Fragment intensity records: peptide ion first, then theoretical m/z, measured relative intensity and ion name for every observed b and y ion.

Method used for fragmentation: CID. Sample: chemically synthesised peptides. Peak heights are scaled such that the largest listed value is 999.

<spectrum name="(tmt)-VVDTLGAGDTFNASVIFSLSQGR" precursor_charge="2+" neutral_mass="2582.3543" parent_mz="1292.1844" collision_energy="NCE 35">
<mz>428.307 447.231 543.334 560.315 644.382 647.347 713.378 757.466 794.416 814.487 885.524 907.500 942.546 970.497 1006.568 1021.021 1057.573 1078.535 1093.600 1128.069 1158.620 1164.637 1278.680 1305.689 1419.732 1425.749 1490.769 1526.796 1577.801 1641.823 1676.869 1698.845 1769.882 1789.953 1826.903 1937.022 1939.987</mz>
<intensity>87 58 666 43 188 116 58 319 275 261 290 333 101 14 101 14 709 14 159 43 116 130 159 58 130 145 174 999 116 72 130 478 145 188 550 116 159</intensity>
<annotation>"b2" "y4" "b3" "y5" "b4" "y6" "y13++" "b5" "y7" "b6" "b7" "y8" "b8" "y19++" "y9" "y20++" "b9" "y21++" "y10" "y22++" "b10" "y11" "y12" "b11" "b12" "y13" "b13" "y14" "b14" "y15" "b15" "y16" "y17" "b16" "y18" "b17" "y19"</annotation>
</spectrum>

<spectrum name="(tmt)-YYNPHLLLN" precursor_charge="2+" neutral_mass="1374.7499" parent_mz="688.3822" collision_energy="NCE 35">
<mz>359.229 452.729 472.313 509.271 556.297 565.813 609.372 622.355 670.340 706.425 767.393 904.451 1017.536</mz>
<intensity>10 300 20 609 10 999 10 749 80 20 10 70 60</intensity>
<annotation>"y3" "b5++" "y4" "b6++" "b2" "b7++" "y5" "b8++" "b3" "y6" "b4" "b5" "b6"</annotation>
</spectrum>

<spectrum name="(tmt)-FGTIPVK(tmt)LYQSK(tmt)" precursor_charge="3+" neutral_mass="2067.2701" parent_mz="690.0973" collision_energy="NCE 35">
<mz>376.276 377.239 434.260 463.308 535.308 591.366 601.389 612.889 648.392 657.931 662.424 710.950 739.463 745.445 754.430 767.492 803.492 818.016 844.513 847.008 867.514 1224.772 1314.855 1323.840 1420.893 1477.918 1533.977</mz>
<intensity>110 180 80 280 350 260 490 320 509 629 30 999 310 10 420 250 270 70 90 569 280 40 10 20 110 20 10</intensity>
<annotation>"y1" "b1" "b2" "y2" "b3" "y3" "b7++" "y6++" "b4" "b8++" "y7++" "y8++" "b9++" "b5" "y4" "y9++" "b10++" "y10++" "b6" "b11++" "y5" "y6" "b8" "y7" "y8" "b9" "y9"</annotation>
</spectrum>

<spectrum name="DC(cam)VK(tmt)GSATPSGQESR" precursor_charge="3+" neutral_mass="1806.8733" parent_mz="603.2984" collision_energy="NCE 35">
<mz>260.130 262.151 276.065 366.699 375.133 380.683 391.194 395.210 431.207 438.726 466.725 474.245 519.252 524.768 538.752 573.295 576.274 616.811 645.321 663.306 709.351 717.381 732.391 760.358 766.915 773.872 789.413 817.388 861.406 876.445 932.443 947.482 1019.475 1048.529 1076.497</mz>
<intensity>10 50 60 150 40 280 30 60 150 180 100 240 40 889 50 80 110 20 40 80 50 210 50 999 60 60 50 50 350 20 160 50 20 100 40</intensity>
<annotation>"y4++" "y2" "b2" "b4++" "b3" "y7++" "y3" "b5++" "y8++" "b6++" "y9++" "b7++" "y4" "b8++" "y11++" "b9++" "y5" "b10++" "b11++" "y6" "b12++" "y12++" "b4" "y7" "y13++" "b13++" "b5" "b14++" "y8" "b6" "y9" "b7" "y10" "b8" "y11"</annotation>
</spectrum>

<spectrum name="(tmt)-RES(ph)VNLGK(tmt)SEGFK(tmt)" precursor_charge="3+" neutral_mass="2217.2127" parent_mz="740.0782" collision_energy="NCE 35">
<mz>355.208 376.276 386.271 391.194 398.724 448.215 504.757 515.314 523.344 533.268 577.353 580.366 605.863 662.405 682.312 709.408 711.897 719.427 755.413 768.961 781.381 796.440 819.934 848.445 852.460 895.424 916.982 921.979 1008.508 1065.529 1153.698 1210.720 1323.804</mz>
<intensity>10 390 150 30 50 40 50 190 569 20 150 310 270 290 160 999 220 609 60 360 60 200 140 40 180 90 40 20 80 50 10 50 360</intensity>
<annotation>"y4++" "y1" "b1" "b4++" "y5++" "b5++" "b6++" "b2" "y2" "b7++" "y6++" "y3" "y7++" "y8++" "b3" "y4" "b8++" "y9++" "b9++" "y10++" "b4" "y5" "b10++" "b11++" "y11++" "b5" "y12++" "b12++" "b6" "b7" "y6" "y7" "y8"</annotation>
</spectrum>

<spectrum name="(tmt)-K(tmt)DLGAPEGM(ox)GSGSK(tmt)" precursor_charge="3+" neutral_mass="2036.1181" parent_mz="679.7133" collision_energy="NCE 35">
<mz>351.731 376.276 408.273 436.784 463.308 472.302 520.329 547.771 585.350 607.361 613.861 664.383 715.889 759.405 868.440 872.561 943.598 1094.535</mz>
<intensity>999 125 125 250 125 874 500 624 874 250 375 500 125 250 250 125 749 250</intensity>
<annotation>"b2++" "y1" "b3++" "b4++" "y2" "b5++" "y3" "y9++" "b7++" "y4" "b8++" "y5" "b10++" "b11++" "y7" "b4" "b5" "y9"</annotation>
</spectrum>

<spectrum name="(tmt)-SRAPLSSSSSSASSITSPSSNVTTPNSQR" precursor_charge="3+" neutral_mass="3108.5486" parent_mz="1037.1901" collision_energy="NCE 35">
<mz>303.178 377.742 390.210 464.774 473.303 504.252 544.340 551.806 595.322 595.792 601.305 638.838 641.393 644.318 674.357 687.834 702.353 717.873 738.358 754.477 761.389 794.900 803.401 817.931 838.416 841.509 868.455 881.932 902.469 911.971 917.451 928.541 960.497 960.966 1004.013 1004.483 1015.573 1016.512 1047.529 1091.515 1102.605 1103.544 1104.551 1135.031 1154.085 1178.547 1189.637 1190.576 1204.609 1255.133 1276.669 1283.615 1287.629 1303.659 1319.134 1347.707 1360.680 1374.661 1397.184 1404.196 1434.739 1468.226 1475.708 1521.771 1588.792 1634.855 1675.825 1735.902 1762.857 1822.934 1833.894 1919.987</mz>
<intensity>10 20 30 10 40 30 50 30 80 20 609 100 10 160 250 40 290 280 70 50 559 60 609 519 20 20 719 50 140 999 30 20 50 20 80 260 280 230 40 210 30 120 370 10 470 20 120 180 270 539 40 20 949 70 30 90 20 390 20 40 40 60 450 50 40 80 50 60 30 90 20 20</intensity>
<annotation>"y2" "b5++" "y3" "b7++" "b2" "y4" "b3" "b9++" "b10++" "y11++" "y5" "b11++" "b4" "y12++" "b12++" "y13++" "y6" "b13++" "y14++" "b5" "b14++" "y15++" "y7" "b15++" "y16++" "b6" "b16++" "y17++" "y8" "b17++" "y18++" "b7" "b18++" "y19++" "b19++" "y20++" "b8" "y9" "b20++" "y22++" "b9" "y10" "b21++" "y23++" "b22++" "y24++" "b10" "y11" "b23++" "b24++" "b11" "y26++" "y12" "b25++" "y27++" "b12" "b26++" "y13" "y28++" "b27++" "b13" "b28++" "y14" "b14" "y15" "b15" "y16" "b16" "y17" "b17" "y18" "b18"</annotation>
</spectrum>

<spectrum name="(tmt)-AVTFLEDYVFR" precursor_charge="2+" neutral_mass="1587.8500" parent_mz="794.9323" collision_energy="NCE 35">
<mz>301.207 322.187 400.276 501.323 584.319 595.298 648.392 699.346 761.476 828.389 890.518 941.473 1005.545 1088.541 1168.609 1189.589 1267.677 1288.657 1414.746</mz>
<intensity>143 10 143 112 999 82 184 224 153 61 214 92 877 122 92 214 112 122 51</intensity>
<annotation>"b1" "y2" "b2" "b3" "y4" "y9++" "b4" "y5" "b5" "y6" "b6" "y7" "b7" "y8" "b8" "y9" "b9" "y10" "b10"</annotation>
</spectrum>

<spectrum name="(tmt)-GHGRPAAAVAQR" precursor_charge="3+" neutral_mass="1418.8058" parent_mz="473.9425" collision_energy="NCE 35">
<mz>175.119 212.629 241.140 272.664 287.192 303.178 319.190 367.717 374.215 392.227 403.235 424.251 438.754 481.272 498.789 523.806 544.320 559.325 615.357 623.354 637.373 686.394 783.447</mz>
<intensity>143 57 29 29 57 29 856 57 86 143 57 314 999 86 171 485 143 485 257 628 57 57 657</intensity>
<annotation>"y1" "b2++" "b3++" "y5++" "b1" "y2" "b4++" "b5++" "y3" "y8++" "b6++" "b2" "b7++" "b3" "y10++" "b9++" "y5" "b10++" "y6" "b11++" "b4" "y7" "y8"</annotation>
</spectrum>

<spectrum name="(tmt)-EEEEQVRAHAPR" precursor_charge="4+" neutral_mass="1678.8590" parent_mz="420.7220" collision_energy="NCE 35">
<mz>172.108 175.119 240.638 269.496 272.172 312.182 343.209 354.207 355.197 359.213 398.211 403.741 446.560 467.770 470.239 480.268 488.255 532.291 551.305 565.288 596.813 600.807 617.298 661.334 669.336 746.341 874.399</mz>
<intensity>30 30 30 20 200 90 230 140 120 90 240 689 300 999 120 20 350 440 10 20 40 70 340 50 100 70 10</intensity>
<annotation>"y3++" "y1" "y4++" "y7+++" "y2" "y8+++" "y3" "y6++" "y9+++" "b1" "y10+++" "y7++" "b9+++" "y8++" "b10+++" "y4" "b2" "y9++" "y5" "b7++" "y10++" "b8++" "b3" "y11++" "b9++" "b4" "b5"</annotation>
</spectrum>

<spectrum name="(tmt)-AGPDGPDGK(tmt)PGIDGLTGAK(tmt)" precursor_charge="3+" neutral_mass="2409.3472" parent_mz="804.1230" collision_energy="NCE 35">
<mz>301.207 358.229 376.276 447.313 504.334 570.308 579.340 605.382 627.330 675.875 704.385 718.466 724.383 757.969 760.927 775.488 786.480 818.441 839.410 843.993 846.951 890.514 892.520 896.431 903.494 921.030 954.017 978.544 982.528 1003.599 1018.047 1027.070 1055.581 1060.620 1157.673 1253.689 1686.979</mz>
<intensity>50 40 60 20 70 839 30 100 230 20 40 20 10 30 80 509 559 250 370 30 30 80 30 20 40 999 30 20 20 20 20 50 60 10 230 30 10</intensity>
<annotation>"b1" "b2" "y1" "y2" "y3" "b4" "y10++" "y4" "b5" "b10++" "b11++" "y5" "b6" "y11++" "b12++" "y6" "y12++" "b13++" "b7" "y13++" "b14++" "y7" "y14++" "b8" "b15++" "y15++" "b16++" "y16++" "b17++" "y8" "b18++" "y17++" "y18++" "y9" "y10" "b9" "y13"</annotation>
</spectrum>

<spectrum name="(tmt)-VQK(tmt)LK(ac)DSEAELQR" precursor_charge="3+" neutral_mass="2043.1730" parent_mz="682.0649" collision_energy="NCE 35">
<mz>329.239 407.781 416.262 457.297 464.323 545.304 549.376 606.889 616.341 650.405 714.927 745.384 750.445 794.449 814.967 832.416 858.478 871.509 927.639 935.538 947.443 1117.548 1230.632</mz>
<intensity>40 90 130 30 70 20 240 999 160 80 270 30 170 50 639 430 140 180 30 230 100 40 20</intensity>
<annotation>"b1" "b3++" "y3" "b2" "b4++" "y4" "b5++" "b6++" "y5" "b7++" "b8++" "y6" "b9++" "y11++" "b10++" "y7" "y12++" "b11++" "b4" "b12++" "y8" "y9" "y10"</annotation>
</spectrum>

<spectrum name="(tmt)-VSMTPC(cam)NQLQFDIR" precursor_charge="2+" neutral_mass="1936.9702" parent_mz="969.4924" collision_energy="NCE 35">
<mz>288.203 329.239 403.230 416.271 547.311 550.298 645.817 648.359 678.357 696.340 791.441 805.377 905.442 919.500 1019.485 1033.542 1147.544 1193.573 1260.628 1290.626 1388.686 1391.674 1522.714 1535.755 1609.746 1650.782 1763.866</mz>
<intensity>370 150 30 220 300 50 30 589 80 20 70 10 100 160 70 70 140 50 170 999 170 250 110 40 370 879 100</intensity>
<annotation>"y2" "b1" "y3" "b2" "b3" "y4" "y10++" "b4" "y5" "y11++" "y6" "y13++" "b6" "y7" "b7" "y8" "b8" "y9" "b9" "y10" "b10" "y11" "y12" "b11" "y13" "b12" "b13"</annotation>
</spectrum>

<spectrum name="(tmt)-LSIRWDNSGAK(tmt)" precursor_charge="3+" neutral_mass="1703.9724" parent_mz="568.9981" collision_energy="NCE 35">
<mz>343.254 350.239 376.276 430.286 443.279 447.313 500.793 504.334 543.370 557.814 581.812 591.366 601.330 629.841 638.354 665.359 681.870 705.409 820.436 1000.578 1006.516</mz>
<intensity>30 80 80 30 10 50 999 120 50 60 10 80 40 20 20 30 60 370 20 10 20</intensity>
<annotation>"b1" "b4++" "y1" "b2" "b5++" "y2" "b6++" "y3" "b3" "b7++" "y8++" "y4" "b8++" "b9++" "y9++" "b10++" "y10++" "y5" "y6" "b6" "y7"</annotation>
</spectrum>